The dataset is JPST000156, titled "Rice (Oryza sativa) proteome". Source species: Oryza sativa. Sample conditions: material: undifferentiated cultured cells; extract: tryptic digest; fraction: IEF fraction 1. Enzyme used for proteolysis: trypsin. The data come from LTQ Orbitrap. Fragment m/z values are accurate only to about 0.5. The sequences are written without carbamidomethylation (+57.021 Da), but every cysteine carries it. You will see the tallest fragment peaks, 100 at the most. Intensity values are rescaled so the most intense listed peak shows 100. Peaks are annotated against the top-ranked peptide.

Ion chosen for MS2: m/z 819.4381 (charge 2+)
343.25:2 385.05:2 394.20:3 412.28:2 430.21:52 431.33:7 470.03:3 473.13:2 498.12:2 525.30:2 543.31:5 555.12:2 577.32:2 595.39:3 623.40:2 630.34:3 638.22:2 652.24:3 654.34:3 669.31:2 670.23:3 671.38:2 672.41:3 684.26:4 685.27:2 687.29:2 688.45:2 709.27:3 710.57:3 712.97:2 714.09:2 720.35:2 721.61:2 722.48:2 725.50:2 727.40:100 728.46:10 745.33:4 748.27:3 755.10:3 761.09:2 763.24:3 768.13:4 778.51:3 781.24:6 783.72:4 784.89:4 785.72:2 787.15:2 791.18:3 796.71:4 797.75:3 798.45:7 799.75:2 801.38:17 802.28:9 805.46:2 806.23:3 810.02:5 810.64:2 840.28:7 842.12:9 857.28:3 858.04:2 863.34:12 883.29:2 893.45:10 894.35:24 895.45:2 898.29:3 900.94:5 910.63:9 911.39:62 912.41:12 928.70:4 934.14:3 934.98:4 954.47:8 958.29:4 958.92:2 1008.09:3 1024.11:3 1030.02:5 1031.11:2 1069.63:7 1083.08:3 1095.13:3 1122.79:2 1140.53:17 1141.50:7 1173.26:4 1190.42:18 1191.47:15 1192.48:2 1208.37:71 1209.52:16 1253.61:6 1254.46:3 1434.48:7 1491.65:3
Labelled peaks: 430.21 (y4+); 543.31 (y5+ +L); 630.34 (y6+ +S); 727.40 (y7+ +P); 840.28 (y8+ +I); 954.47 (y9+ +N); 1140.53 (y11+ +GE); 1253.61 (y12+ +L); 385.05 (b4+); 498.12 (b5+ +L); 555.12 (b6+ +G); 684.26 (b7+ +E); 798.45 (b8+ +N); 911.39 (b9+ +I); 1208.37 (b12+ +PSL); 1491.65 (b15+ +PEG); 525.30 (y5-H2O+); 781.24 (b8-NH3+); 893.45 (b9-H2O+); 894.35 (b9-NH3+); 1190.42 (b12-H2O+); 431.33 (y4+ iso1); 685.27 (b7+ iso1); 728.46 (y7+ iso1); 895.45 (b9-NH3+ iso1); 912.41 (b9+ iso1); 1141.50 (y11+ iso1); 1191.47 (b12-H2O+ iso1); 1209.52 (b12+ iso1); 1254.46 (y12+ iso1)
Top hit: LAAELGENIPSLPEGK
Est. probability: 99%
Runners-up: none in contention
Mods: none
Molecular formula: C72H120N18O25
Monoisotopic mass: 1636.8672 Da
Explained intensity: 67%
Cleavages seen: 10 of 15
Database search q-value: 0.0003
Neutral mass: 1636.862 Da
Order taken from the database: L1-E4, P13-G15